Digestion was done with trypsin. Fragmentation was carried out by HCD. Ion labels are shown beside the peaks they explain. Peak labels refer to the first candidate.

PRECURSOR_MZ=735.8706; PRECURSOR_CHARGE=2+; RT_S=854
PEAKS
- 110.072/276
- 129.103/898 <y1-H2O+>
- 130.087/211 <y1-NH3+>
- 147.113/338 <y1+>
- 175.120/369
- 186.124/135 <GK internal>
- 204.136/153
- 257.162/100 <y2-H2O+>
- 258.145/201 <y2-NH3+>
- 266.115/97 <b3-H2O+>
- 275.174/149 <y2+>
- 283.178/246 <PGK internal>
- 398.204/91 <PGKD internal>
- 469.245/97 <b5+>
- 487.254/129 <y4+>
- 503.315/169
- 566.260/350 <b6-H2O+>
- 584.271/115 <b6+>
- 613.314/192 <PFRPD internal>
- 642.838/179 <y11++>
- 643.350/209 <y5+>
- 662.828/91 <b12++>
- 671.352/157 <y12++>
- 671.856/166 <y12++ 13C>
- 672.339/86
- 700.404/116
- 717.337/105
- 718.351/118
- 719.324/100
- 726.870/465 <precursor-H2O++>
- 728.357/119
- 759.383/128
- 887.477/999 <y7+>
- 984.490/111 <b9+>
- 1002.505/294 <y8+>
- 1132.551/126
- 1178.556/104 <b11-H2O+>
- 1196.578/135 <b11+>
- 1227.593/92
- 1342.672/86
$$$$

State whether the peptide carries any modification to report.
No reportable modification.

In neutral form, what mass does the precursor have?
First m/z − 1.00728, then × 2: 1469.727 Da.

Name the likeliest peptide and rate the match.
EGPGKDPFRPDQK
Certainty: 99%

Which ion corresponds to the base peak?
Identity of m/z 887.477: y7+ - the last 7 residues (PFRPDQK), charge 1+.

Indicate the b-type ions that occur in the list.
b5, b6, b9, b11 and b12.